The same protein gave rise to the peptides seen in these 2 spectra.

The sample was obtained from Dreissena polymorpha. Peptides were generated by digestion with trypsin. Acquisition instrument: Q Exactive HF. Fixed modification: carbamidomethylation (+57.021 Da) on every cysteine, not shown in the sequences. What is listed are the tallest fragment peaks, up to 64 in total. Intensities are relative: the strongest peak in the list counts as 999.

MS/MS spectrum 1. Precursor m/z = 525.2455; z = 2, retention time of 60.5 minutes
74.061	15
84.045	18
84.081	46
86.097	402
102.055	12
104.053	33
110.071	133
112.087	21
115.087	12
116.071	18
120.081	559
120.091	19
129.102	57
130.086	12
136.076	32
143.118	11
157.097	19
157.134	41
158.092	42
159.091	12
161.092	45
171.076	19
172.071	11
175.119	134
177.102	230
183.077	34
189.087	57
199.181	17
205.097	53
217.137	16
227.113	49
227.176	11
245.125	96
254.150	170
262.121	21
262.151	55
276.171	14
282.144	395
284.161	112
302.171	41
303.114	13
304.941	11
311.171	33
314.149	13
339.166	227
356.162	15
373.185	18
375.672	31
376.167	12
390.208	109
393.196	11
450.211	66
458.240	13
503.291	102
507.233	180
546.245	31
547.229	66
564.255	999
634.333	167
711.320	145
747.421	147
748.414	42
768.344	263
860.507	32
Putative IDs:
#1 (-17.03)-QAVGFGGGMSR 99%
Matched peaks: y1 +R 175.12, y2 +S 262.15, y3 +M 393.20, y4 +G 450.21, y5 +G 507.23, y6 +G 564.26, y7 +F 711.32, y7^2+ 356.16, y8 +G 768.34, b2 +(-17.03)-QA 183.08, b3 +V 282.14, b4 +G 339.17, y1-NH3 158.09, y2-NH3 245.13, y3-NH3 376.17, y6-H2O 546.25, y6-NH3 547.23, y8-H2O^2+ 375.67, a1 84.05, a3 254.15, a4 311.17, VG-CO internal 129.10, VG internal 157.10, GGG internal 172.07, GF-CO internal 177.10, GF internal 205.10, GGGM internal 303.11, immonium M 104.05, immonium R-NH3 112.09, immonium F 120.08

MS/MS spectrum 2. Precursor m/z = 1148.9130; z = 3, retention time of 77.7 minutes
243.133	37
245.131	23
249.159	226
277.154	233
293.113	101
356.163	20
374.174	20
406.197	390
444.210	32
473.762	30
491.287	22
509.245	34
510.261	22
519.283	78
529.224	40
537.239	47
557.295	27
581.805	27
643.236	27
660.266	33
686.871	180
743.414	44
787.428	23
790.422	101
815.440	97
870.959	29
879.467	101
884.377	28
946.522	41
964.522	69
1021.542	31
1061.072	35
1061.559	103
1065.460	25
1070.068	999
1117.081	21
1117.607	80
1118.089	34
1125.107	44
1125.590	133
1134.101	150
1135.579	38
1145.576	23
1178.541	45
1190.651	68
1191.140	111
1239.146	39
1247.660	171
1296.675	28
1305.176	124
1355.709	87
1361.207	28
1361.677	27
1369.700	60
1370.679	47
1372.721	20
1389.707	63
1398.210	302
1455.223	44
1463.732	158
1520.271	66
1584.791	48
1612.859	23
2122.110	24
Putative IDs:
#1 IYELMGEDNLQPNGIQGSLPLSERPALGNYR 99%
Matched peaks: y4 509.25, y7 +PAL 790.42, y8 +R 946.52, y8^2+ 473.76, y10^2+ +SE 581.81, y12 +PL 1372.72, y12^2+ 686.87, y13^2+ +L 743.41, y15^2+ +GS 815.44, y16^2+ +Q 879.47, y18^2+ +GI 964.52, y19^2+ +N 1021.54, y20^2+ +P 1070.07, y21^2+ +Q 1134.10, y22^2+ +L 1190.65, y23^2+ +N 1247.66, y24^2+ +D 1305.18, y25^2+ +E 1369.70, y26^2+ +G 1398.21, y27^2+ +M 1463.73, y28^2+ +L 1520.27, y29^2+ +E 1584.79, b2 +IY 277.15, b3 +E 406.20, b4 +L 519.28, b9 1065.46, b10 +L 1178.54, y10-NH3 1145.58, y12-NH3 1355.71, y15-NH3 1612.86, y16-NH3^2+ 870.96, y20-NH3 2122.11, y20-H2O^2+ 1061.07, y20-NH3^2+ 1061.56, y21-NH3^2+ 1125.59, y23-NH3^2+ 1239.15, y24-NH3^2+ 1296.68, y26-NH3^2+ 1389.71, y27-NH3^2+ 1455.22, a2 249.16, a4 491.29, EL internal 243.13, LM internal 245.13, YE internal 293.11, ELM-H2O internal 356.16, ELM internal 374.17, YELM internal 537.24

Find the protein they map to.
Uncharacterized protein (DPMN_108715, A0A9D4K9F4).

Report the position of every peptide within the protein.
IYELMGEDNLQPNGIQGSLPLSERPALGNYR (211-241), QAVGFGGGMSR (718-728).

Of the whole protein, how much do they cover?
In residues: 42 of 1146, or 4%.